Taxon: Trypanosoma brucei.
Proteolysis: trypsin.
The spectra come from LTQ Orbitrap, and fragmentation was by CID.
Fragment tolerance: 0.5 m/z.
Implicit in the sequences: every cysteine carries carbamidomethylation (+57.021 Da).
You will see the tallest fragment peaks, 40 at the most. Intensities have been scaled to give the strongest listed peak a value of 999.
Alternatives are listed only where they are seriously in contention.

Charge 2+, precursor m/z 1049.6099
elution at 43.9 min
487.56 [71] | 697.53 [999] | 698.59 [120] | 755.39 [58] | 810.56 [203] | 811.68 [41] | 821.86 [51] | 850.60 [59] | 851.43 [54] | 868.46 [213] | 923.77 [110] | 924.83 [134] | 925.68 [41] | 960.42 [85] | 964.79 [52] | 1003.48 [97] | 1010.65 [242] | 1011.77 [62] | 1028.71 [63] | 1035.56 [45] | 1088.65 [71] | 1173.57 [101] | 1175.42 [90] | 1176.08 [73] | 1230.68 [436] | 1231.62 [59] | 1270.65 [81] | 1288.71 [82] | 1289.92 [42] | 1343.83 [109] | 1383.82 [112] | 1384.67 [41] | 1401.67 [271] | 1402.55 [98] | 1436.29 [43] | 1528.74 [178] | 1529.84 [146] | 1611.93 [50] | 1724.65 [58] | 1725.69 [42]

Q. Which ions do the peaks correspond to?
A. [(487.56, "y5"), (697.53, "y7"), (698.59, "y7 iso1"), (755.39, "b9"), (810.56, "y8"), (811.68, "y8 iso1"), (850.60, "b10-H2O"), (868.46, "b10"), (923.77, "y9"), (964.79, "y20^2"), (1010.65, "y10"), (1011.77, "y10 iso1"), (1088.65, "b12"), (1173.57, "y11"), (1175.42, "b13"), (1230.68, "y12"), (1231.62, "y12 iso1"), (1270.65, "b14-H2O"), (1288.71, "b14"), (1343.83, "y13"), (1383.82, "b15-H2O"), (1401.67, "b15"), (1402.55, "b15 iso1"), (1528.74, "y15"), (1529.84, "y15 iso1"), (1611.93, "b17")]

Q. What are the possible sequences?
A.
- VAVTGAAGQIGYSLLPLIAAGR (secure)

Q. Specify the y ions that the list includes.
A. y5, y7, y8, y9, y10, y11, y12, y13, y15 and y20.

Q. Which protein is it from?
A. Malate dehydrogenase (Tb11.01.3040, Q383F3), residues 8 to 29.